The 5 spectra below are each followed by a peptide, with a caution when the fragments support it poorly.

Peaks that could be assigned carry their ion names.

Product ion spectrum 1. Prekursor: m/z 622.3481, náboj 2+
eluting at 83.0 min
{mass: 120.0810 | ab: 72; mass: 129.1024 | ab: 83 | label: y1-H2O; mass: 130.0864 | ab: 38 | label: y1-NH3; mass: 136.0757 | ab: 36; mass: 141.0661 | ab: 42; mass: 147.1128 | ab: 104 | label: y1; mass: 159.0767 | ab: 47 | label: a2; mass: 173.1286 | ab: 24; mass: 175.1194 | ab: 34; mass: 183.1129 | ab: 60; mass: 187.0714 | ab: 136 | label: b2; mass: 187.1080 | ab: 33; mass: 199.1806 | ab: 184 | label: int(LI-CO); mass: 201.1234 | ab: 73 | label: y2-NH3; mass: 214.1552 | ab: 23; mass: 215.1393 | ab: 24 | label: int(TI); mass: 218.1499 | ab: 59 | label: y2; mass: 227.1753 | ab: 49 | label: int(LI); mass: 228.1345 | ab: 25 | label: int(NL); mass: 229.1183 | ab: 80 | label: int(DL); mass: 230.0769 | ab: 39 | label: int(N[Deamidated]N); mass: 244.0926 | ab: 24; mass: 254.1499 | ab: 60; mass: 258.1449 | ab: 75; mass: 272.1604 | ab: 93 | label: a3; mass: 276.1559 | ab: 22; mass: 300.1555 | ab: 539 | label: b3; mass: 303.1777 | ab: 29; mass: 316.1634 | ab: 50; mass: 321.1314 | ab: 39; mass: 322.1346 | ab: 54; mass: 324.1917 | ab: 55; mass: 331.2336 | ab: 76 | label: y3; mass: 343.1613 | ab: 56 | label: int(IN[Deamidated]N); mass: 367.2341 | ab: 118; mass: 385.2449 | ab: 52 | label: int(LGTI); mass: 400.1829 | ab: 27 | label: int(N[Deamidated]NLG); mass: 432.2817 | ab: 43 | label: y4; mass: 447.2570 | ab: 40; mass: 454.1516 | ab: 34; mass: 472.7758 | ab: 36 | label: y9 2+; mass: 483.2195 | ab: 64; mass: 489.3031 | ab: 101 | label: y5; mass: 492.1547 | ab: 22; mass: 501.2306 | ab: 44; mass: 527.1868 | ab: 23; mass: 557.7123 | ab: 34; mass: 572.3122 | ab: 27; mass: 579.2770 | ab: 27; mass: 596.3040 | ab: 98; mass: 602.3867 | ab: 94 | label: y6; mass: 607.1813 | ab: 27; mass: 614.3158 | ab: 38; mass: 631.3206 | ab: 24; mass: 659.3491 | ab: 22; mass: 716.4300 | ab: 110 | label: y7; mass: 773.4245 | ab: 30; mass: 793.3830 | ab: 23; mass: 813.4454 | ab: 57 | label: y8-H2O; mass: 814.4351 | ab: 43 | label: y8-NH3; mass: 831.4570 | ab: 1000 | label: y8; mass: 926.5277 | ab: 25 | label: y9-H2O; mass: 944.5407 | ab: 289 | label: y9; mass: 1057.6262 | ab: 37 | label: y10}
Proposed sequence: ADLIN[Deamidated]NLGTIAK
Certainty: 95%
Elemental formula: C54H94N14O19
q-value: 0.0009

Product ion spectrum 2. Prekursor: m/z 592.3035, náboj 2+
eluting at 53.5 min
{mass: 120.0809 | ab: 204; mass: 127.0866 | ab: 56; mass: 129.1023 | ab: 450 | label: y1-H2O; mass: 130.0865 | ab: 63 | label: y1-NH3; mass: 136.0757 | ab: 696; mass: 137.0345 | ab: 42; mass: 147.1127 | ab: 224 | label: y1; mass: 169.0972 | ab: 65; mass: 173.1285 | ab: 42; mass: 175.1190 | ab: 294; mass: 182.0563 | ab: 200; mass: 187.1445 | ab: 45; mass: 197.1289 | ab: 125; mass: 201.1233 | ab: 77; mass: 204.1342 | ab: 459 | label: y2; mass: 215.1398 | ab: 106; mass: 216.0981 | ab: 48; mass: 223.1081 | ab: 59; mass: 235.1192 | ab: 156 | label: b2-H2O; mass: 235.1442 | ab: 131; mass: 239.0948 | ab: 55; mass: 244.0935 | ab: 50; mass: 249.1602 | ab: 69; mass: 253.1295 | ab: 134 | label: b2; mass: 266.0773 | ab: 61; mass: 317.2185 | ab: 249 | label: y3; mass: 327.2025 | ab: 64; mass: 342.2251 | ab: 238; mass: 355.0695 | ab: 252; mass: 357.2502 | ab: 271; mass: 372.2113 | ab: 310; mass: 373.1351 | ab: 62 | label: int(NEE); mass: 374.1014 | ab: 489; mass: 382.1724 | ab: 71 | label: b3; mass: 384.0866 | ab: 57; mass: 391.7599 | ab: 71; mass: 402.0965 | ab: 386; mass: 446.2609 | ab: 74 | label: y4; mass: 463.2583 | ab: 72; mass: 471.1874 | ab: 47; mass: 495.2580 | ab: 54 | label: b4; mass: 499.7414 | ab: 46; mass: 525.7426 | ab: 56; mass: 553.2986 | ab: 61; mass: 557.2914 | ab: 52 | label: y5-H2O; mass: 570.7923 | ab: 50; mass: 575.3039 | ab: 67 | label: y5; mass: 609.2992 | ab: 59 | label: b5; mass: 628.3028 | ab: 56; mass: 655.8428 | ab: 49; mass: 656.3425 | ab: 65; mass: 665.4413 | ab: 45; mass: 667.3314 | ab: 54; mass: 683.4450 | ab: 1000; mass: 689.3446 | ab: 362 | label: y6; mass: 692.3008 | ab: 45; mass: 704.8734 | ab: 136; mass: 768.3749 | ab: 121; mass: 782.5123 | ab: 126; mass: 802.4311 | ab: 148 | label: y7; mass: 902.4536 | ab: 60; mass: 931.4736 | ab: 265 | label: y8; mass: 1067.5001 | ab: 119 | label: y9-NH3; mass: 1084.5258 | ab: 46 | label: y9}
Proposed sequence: VH[Oxidation]ELNEEIGK
Certainty: 90%
Elemental formula: C50H82N14O19
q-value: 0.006

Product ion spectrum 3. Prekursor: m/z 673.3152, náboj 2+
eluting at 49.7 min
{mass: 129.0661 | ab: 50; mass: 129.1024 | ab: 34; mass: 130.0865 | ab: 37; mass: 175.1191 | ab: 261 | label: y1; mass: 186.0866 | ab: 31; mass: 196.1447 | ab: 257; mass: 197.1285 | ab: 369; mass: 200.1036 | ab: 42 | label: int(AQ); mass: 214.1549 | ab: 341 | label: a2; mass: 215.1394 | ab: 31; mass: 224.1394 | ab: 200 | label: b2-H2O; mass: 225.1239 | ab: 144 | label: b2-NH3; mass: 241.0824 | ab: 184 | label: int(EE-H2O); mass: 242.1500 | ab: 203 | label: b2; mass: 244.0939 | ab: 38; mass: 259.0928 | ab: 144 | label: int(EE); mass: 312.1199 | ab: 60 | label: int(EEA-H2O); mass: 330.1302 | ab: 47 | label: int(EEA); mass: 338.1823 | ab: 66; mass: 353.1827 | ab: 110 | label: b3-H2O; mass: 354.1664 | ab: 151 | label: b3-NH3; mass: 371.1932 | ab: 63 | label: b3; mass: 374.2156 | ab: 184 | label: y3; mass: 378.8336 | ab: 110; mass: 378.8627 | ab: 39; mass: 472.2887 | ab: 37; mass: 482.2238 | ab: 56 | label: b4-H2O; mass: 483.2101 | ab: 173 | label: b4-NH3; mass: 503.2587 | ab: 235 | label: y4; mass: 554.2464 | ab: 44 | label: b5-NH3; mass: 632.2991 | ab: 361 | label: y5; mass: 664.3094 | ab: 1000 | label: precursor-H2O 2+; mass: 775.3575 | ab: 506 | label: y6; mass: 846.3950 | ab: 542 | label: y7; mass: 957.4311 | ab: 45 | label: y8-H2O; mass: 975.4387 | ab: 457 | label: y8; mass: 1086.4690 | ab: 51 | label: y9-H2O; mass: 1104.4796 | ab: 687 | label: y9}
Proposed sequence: QLEEAE[Methyl]EEAQR
Certainty: 90%
Elemental formula: C54H88N16O24
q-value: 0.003
Organism: Homo sapiens

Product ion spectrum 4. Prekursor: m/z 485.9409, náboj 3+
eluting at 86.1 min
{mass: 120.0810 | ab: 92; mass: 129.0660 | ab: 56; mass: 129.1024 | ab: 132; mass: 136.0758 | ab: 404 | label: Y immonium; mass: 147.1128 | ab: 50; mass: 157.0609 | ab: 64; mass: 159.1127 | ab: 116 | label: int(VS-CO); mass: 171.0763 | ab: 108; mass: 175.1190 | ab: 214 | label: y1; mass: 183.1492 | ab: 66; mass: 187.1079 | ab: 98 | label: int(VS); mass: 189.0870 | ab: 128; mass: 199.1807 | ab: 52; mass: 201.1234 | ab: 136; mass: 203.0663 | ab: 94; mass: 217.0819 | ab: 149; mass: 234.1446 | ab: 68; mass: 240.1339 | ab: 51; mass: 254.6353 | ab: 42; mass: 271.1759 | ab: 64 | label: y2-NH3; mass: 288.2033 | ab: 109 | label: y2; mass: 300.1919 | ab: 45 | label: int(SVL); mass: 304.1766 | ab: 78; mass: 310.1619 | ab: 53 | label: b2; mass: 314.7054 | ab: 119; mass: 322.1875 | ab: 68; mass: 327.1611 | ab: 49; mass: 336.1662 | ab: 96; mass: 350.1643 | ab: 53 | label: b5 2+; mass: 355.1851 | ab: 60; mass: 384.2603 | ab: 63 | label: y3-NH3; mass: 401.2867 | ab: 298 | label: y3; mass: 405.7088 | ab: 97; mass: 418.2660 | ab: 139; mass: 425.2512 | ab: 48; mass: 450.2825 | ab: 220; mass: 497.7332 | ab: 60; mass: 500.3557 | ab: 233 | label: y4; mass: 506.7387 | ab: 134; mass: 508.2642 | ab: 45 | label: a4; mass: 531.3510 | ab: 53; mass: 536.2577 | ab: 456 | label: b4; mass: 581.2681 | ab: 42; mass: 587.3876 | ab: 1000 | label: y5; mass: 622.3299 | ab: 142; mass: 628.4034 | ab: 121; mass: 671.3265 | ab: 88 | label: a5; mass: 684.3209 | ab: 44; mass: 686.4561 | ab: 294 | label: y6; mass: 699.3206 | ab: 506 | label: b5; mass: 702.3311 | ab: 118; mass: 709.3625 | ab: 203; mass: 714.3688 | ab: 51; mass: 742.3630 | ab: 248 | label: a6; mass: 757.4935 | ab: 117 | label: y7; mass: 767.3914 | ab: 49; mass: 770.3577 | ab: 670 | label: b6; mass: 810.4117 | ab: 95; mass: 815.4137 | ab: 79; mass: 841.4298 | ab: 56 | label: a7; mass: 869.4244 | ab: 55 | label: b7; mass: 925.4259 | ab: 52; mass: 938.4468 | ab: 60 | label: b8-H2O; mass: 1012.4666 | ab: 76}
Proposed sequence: RH[Oxidation]PEYAVSVLLR
Certainty: 75%

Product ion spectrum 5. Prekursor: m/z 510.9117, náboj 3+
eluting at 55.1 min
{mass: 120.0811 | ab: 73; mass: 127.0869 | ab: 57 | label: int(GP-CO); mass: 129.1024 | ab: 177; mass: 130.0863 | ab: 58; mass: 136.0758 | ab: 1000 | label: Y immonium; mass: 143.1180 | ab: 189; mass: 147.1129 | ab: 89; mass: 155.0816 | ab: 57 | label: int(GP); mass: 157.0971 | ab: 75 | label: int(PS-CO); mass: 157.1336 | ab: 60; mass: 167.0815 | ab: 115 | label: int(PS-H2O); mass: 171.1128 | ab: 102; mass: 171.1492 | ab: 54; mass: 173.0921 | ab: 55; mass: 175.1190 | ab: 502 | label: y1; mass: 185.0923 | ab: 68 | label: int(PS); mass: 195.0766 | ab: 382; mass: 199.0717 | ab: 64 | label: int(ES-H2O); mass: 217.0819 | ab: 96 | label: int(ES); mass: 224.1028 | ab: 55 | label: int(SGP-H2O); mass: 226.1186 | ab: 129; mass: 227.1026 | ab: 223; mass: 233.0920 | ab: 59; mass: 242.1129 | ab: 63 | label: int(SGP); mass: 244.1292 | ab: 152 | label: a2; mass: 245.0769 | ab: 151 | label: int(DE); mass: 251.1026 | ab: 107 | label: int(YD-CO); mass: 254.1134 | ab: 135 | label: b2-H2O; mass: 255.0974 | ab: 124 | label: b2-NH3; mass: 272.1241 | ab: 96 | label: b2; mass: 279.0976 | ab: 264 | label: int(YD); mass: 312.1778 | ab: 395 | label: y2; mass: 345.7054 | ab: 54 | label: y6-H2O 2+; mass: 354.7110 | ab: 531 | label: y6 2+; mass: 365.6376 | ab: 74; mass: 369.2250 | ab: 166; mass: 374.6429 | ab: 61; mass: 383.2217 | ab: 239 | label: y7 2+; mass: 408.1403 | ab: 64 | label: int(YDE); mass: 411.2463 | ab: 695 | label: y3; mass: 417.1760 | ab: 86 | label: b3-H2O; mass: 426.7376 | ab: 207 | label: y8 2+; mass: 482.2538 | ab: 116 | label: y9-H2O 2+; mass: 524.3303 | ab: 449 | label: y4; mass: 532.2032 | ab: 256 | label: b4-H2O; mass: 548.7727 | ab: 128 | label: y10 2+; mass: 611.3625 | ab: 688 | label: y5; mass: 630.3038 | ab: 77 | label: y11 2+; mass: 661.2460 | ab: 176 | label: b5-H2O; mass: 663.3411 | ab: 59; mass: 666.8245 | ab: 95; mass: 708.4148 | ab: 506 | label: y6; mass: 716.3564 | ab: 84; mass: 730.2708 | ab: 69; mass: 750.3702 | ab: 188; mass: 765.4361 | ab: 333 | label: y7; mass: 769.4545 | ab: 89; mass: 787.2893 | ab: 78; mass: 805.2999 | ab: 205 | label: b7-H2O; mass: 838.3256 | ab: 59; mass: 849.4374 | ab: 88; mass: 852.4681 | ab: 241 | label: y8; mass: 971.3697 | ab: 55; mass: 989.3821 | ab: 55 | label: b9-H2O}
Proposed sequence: QE[Methyl]YDESGPSIVHR
Certainty: 90%
Elemental formula: C65H99N19O24
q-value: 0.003

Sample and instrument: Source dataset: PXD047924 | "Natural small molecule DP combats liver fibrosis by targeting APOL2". The sample was prepared from Homo sapiens. Sample conditions: strain: LX-2; material: hepatic stellate cell lysate (in vitro labeling); comparison: 10 µM DP-PT probe versus no-probe control. Protease for the digest: trypsin. Spectra were acquired by HCD fragmentation; the instrument was Q Exactive.